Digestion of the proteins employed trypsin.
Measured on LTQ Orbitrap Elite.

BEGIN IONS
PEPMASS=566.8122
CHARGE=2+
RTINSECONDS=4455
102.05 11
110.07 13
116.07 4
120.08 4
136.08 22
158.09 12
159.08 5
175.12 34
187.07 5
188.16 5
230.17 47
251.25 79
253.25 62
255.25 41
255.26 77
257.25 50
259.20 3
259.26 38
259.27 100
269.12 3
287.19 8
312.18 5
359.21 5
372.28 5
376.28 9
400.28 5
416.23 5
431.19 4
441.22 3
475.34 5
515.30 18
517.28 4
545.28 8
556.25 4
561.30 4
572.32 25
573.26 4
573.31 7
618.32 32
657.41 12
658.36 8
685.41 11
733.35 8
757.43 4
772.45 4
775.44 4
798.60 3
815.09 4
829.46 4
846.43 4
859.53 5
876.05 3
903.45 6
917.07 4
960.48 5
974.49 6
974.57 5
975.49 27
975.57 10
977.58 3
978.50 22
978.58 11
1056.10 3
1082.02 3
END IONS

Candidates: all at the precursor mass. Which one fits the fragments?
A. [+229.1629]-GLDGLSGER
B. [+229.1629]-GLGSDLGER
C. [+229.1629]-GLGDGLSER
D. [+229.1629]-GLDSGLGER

[+229.1629]-GLDGLSGER (A). Tally of matched b and y ions: 12 for A, 7 for B, 8 for C and 9 for D.

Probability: 99%
Peak assignments:
102.05: imm(E)
158.09: y1-NH3+
175.12: y1+
230.17: cleaved tag
259.20: a1+
287.19: b1+
372.28: a2+
400.28: b2+
431.19: y4-NH3+
515.30: b3+
561.30: y5+
572.32: b4+
618.32: y6+
657.41: a5+
685.41: b5+
733.35: y7+
772.45: b6+
829.46: b7+
846.43: y8+